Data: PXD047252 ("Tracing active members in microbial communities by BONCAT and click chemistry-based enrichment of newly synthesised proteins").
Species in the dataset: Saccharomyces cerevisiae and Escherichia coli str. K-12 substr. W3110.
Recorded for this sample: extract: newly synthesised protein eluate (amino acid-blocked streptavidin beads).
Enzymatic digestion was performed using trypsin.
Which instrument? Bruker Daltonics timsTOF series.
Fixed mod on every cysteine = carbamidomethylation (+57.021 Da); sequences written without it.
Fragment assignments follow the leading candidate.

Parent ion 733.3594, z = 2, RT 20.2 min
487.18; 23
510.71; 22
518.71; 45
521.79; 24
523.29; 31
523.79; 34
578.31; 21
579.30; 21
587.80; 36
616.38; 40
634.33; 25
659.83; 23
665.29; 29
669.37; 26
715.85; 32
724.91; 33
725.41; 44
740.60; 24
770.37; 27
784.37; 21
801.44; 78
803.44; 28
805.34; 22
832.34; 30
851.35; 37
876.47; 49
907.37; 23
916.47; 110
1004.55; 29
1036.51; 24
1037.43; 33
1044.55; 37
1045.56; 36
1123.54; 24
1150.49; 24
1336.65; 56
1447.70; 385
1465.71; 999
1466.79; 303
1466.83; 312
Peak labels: 616.38: y6+ | 801.44: y8+ +AN | 916.47: y9+ +D | 1044.55: y10+ +K | 1336.65: y12+ +YE | 665.29: b5+ | 907.37: b8+ +ANG | 518.71: b9++ +E | 578.31: y11-H2O++ | 659.83: y12-H2O++ | 832.34: b7-H2O+ | 1465.71: parent+
Likeliest peptide: EYEKDANGELVAK
Conf.: 0.99
Precursor error: -3.7 ppm
Share of listed intensity explained: 46%
Bond coverage: 7 of 12
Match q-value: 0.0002
Protein: DNA-directed RNA polymerase subunit beta' (rpoC, P0A8T8)
Location: 554-566
Observed mass: 1464.704 Da
Order not fixed by the main ion series: Y2-E3, A6-N7, L10-K13